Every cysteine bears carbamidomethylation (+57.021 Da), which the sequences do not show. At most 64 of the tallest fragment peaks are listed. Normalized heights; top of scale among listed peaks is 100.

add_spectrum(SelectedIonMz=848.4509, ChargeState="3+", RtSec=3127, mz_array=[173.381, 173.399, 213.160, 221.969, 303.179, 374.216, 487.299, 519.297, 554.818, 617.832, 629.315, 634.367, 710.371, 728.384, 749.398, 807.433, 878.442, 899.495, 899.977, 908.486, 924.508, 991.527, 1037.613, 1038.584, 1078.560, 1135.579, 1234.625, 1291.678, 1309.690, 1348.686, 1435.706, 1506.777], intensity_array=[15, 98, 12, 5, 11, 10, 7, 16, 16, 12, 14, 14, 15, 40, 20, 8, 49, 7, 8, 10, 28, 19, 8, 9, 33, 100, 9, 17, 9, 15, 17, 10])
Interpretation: VLAETDVPVIASGGVGSLEDFLAGAR
Chance of being right: 99%
Mods: none; Formula: C112H183N29O38; Error: +1.2 ppm; Bond coverage: 18 of 25; Observed mass: 2542.331 Da; Order not fixed by the main ion series: V1-L2, A3-D6, P8-V9, G24-R26
What each peak is:
y11: 1135.579
y8: 878.442
b7: 728.384
y10: 1078.560
b9: 924.508
y7: 749.398
y9: 991.527
y15: 1435.706
y13: 1291.678
y14: 1348.686
b7-H2O: 710.371
y6: 634.367
b6: 629.315
b2: 213.160
y12 2+: 617.832
y3: 303.179
y19 2+: 908.486
y4: 374.216
y16: 1506.777
b14: 1309.690
y19-NH3 2+: 899.977
b8-H2O: 807.433
y5: 487.299
y19-H2O 2+: 899.495

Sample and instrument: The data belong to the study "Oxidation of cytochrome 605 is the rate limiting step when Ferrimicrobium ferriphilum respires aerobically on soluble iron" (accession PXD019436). Taxon: Ferrimicrobium acidiphilum DSM 19497. The sample: run type: fraction series; strain: DSM 19497; material: cells; fraction: basic reverse phase fraction 02. Digested with trypsin. For these measurements the instrument was Orbitrap Fusion and fragmentation was done by HCD.